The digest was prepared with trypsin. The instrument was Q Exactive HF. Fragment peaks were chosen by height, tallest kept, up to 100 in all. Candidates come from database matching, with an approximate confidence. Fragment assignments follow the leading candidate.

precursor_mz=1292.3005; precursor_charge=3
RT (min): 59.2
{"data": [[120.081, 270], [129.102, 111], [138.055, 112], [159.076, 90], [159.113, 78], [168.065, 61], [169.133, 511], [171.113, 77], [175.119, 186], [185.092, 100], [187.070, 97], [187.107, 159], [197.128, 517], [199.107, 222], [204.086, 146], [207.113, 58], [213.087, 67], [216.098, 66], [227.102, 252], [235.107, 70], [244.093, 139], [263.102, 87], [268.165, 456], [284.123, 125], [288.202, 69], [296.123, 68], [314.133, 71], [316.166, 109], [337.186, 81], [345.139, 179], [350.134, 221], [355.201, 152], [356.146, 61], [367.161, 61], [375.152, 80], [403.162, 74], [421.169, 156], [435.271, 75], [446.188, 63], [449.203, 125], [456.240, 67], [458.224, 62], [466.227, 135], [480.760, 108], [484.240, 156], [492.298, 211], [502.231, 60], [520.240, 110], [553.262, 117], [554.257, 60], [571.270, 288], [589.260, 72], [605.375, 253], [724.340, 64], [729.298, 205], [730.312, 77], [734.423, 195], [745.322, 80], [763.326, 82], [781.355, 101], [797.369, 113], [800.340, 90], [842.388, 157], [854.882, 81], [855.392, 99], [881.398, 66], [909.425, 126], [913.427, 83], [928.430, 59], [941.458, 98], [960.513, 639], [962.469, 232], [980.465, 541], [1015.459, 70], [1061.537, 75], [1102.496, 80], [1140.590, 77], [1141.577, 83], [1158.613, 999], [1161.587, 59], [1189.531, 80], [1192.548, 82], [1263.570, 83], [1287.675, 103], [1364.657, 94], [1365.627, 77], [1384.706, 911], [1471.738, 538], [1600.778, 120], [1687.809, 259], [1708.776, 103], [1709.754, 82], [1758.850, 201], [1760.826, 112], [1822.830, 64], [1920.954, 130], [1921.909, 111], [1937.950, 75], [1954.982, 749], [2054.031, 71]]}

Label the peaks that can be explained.
175.119 → y1 +R
288.202 → y2 +L
435.271 → y3 +F
492.298 → y4 +G
605.375 → y5 +L
734.423 → y6 +E
960.513 → y8 +PE
480.760 → y8^2
1158.613 → y10 +PT
1384.706 → y12 +PE
1471.738 → y13 +S
1600.778 → y14 +E
1687.809 → y15 +S
1758.850 → y16 +A
1954.982 → y18 +PV
2054.031 → y19 +V
187.107 → b2 +VS
449.203 → b4 +FD
520.240 → b5 +A
909.425 → b9
980.465 → b10 +A
1192.548 → b12 +PD
1263.570 → b13 +A
1708.776 → b18
854.882 → b18^2
1140.590 → y10-18
1141.577 → y10-17
1937.950 → y18-17
316.166 → b3-18
502.231 → b5-18
589.260 → b6-18
763.326 → b8-18
962.469 → b10-18
724.340 → b15-18^2
781.355 → b17-18^2
159.113 → a2
159.076 → internal AS
169.133 → internal VP-28
171.113 → internal VA
185.092 → internal SP
187.070 → internal DA
197.128 → internal VP
199.107 → internal PT
207.113 → internal SF-28
213.087 → internal PD
216.098 → internal TGG
227.102 → internal PE
235.107 → internal SF
244.093 → internal GGE
263.102 → internal FD
268.165 → internal PVA
284.123 → internal APD
296.123 → internal ESP-18
314.133 → internal ESP
345.139 → internal TGGE
350.134 → internal SFD
356.146 → internal PEE
375.152 → internal ASES
421.169 → internal SFDA
484.240 → internal PVASE
571.270 → internal PVASES
120.081 → immonium F

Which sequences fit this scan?
- VSFDASSSKAPDATTGGEIVPVASESPEPTPEELGFLR (99%)

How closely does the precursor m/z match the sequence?
The error is 0.0 ppm relative to the theoretical m/z of 1292.3005.

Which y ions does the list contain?
y1, y2, y3, y4, y5, y6, y8, y10, y12, y13, y14, y15, y16, y18 and y19.